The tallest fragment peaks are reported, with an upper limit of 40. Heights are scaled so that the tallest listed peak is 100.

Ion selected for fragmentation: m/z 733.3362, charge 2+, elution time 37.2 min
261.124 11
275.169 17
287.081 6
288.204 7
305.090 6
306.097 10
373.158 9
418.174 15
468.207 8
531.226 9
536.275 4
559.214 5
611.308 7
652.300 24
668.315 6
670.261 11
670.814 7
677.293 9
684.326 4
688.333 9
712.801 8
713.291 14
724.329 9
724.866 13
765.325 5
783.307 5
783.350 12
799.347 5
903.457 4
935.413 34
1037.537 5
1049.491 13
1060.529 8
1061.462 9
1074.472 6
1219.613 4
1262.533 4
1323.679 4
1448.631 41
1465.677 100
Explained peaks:
275.17 y3 +AGK
935.41 y8
468.21 y8++
305.09 b3 +C[Carbamidomethyl]SG
418.17 b4 +L
668.32 b6 +LH
783.35 b7 +D
1262.53 b11
287.08 b3-H2O
765.33 b7-H2O
724.33 precursor-H2O++
ID: C[Carbamidomethyl]SGLLHDYNMAGK
Confidence: 99%
Lower-ranked matches: none close
Modified residues: carbamidomethylation on C1; Molecular formula: C61H96N18O20S2; Theoretical neutral mass: 1464.6490 Da; Precursor mass error: +6.1 ppm; Bond coverage: 7 of 12; Protein: Succinylglutamate desuccinylase/Aspartoacylase catalytic domain-containing protein (SAMN05444388_10990, A0A1M5S1R5); Precursor neutral mass: 1464.658 Da

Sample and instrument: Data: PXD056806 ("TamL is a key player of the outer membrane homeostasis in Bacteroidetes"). The sample originates from Flavobacterium johnsoniae. Recorded for this sample: medium: CYE medium. Peptides were generated by digestion with trypsin. The mass spectrometer used for acquisition was timsTOF Pro.